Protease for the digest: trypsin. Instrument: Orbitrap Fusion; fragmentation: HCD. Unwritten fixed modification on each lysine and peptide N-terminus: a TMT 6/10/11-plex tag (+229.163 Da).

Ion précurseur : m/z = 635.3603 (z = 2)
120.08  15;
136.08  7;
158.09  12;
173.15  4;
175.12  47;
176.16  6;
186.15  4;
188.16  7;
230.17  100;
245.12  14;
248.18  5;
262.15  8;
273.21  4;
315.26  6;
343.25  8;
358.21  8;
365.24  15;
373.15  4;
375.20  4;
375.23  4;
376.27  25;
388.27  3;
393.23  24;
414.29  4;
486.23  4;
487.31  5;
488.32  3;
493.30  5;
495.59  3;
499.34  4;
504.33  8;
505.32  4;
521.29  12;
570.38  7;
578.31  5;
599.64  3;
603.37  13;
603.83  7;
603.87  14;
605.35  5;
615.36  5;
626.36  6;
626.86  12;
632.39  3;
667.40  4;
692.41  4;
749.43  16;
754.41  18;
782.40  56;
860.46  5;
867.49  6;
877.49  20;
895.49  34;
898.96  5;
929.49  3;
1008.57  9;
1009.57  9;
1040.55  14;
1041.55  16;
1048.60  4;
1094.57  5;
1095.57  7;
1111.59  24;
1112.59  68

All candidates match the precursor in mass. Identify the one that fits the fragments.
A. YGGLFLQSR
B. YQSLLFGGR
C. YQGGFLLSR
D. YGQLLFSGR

Option: C; peptide: YQGGFLLSR. Matching b and y ions: 5 for A, 5 for B, 13 for C and 5 for D.

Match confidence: confident
Fragment assignments: 120.08 imm(F); 136.08 imm(Y); 158.09 y1-NH3+; 175.12 y1+; 230.17 intact tag; 245.12 y2-NH3+; 262.15 y2+; 358.21 y3-NH3+; 365.24 a1+; 375.20 GGFL internal; 375.23 y3+; 393.23 b1+; 488.32 y4+; 493.30 a2+; 521.29 b2+; 578.31 b3+; 626.36 prec-H2O++; 692.41 y6+; 749.43 y7+; 754.41 a5+; 782.40 b5+; 860.46 y8-NH3+; 867.49 a6+; 877.49 y8+; 895.49 b6+; 1008.57 b7+; 1009.57 b7+ iso1